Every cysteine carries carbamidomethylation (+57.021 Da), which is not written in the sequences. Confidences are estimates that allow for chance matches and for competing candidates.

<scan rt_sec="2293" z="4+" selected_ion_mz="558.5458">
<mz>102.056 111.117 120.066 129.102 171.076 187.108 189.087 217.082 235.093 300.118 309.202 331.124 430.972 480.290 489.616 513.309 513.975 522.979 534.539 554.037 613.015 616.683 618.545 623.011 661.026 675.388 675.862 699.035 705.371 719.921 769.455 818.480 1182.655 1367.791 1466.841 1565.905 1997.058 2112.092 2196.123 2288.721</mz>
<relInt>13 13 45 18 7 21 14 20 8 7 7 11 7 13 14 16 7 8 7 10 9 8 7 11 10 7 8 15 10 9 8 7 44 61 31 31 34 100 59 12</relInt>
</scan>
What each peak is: 120.066 y(1) +T, 235.093 y(2) +D, 1182.655 b(10), 1367.791 b(12) +GK, 1466.841 b(13) +V, 489.616 b(13)³⁺, 1565.905 b(14) +V, 1997.058 b(18), 2112.092 b(19) +D, 102.056 y(1)-H2O, 217.082 y(2)-H2O, 331.124 y(3)-H2O, 675.388 b(12)-H2O²⁺, 554.037 precursor-H2O⁴⁺, 187.108 int VS
Top hit: (pyro)-QKTTTRRIVDGKVVSETNDT (0.90)
Modified residues: cyclisation to pyroglutamate on the N-terminus | Formula: C92H159N29O35 | Precursor error: -0.6 ppm | Intensity explained: 60% | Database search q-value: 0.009 | From protein: Keratin, type I cytoskeletal 18 (KRT18, P05783) | Residues: 406-425 | Organism: Homo sapiens | Residues the ladder does not order: Q1-D10, G11-K12, S15-N18

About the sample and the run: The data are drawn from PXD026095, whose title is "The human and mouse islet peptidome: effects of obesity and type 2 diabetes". The study's record names Homo sapiens and Mus musculus. Which protease was used? None; the peptides were measured undigested. Acquisition instrument: Q Exactive.